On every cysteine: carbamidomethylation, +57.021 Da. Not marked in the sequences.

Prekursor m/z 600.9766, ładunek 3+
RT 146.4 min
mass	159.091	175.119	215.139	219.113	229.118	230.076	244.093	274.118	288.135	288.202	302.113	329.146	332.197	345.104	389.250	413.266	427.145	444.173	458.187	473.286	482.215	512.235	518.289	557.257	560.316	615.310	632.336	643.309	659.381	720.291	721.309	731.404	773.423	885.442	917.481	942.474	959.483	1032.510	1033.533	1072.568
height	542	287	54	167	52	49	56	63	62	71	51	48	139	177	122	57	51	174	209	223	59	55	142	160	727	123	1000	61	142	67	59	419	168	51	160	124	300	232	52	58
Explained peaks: 159.09 [immonium W] | 175.12 [y1] | 215.14 [internal TL] | 229.12 [internal DI] | 230.08 [internal ND] | 244.09 [internal NE] | 274.12 [internal N(deam)W-CO] | 288.20 [y2] | 302.11 [internal N(deam)W] | 329.15 [b3] | 345.10 [internal NDD] | 389.25 [y3] | 427.15 [b4-NH3] | 444.17 [b4] | 458.19 [internal NDDI] | 518.29 [y4] | 557.26 [b5] | 615.31 [y5-NH3] | 632.34 [y5] | 731.40 [y6] | 917.48 [y7] | 1032.51 [y8]
Putative peptide: VNDDIIVN(deam)WVNETLR (99%)
PTMs: deamidation on N8
Elemental formula: C79H125N21O27
Monoisotopic mass: 1799.9054 Da
Mass error: +1.4 ppm
Backbone bonds with an ion: 11 of 14
Protein match: Plastin-2 (LCP1, P13796)
Species: Homo sapiens
Residues the ladder does not order: V1-D3, I6-V7

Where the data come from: Sample from Homo sapiens. Experimental condition: material: monocyte culture supernatant (secretome); method: SDS-PAGE in-gel digest, nanoLC-MS/MS Q Exactive HCD, label-free. Proteolysis: trypsin. Note that fragmentation was by HCD.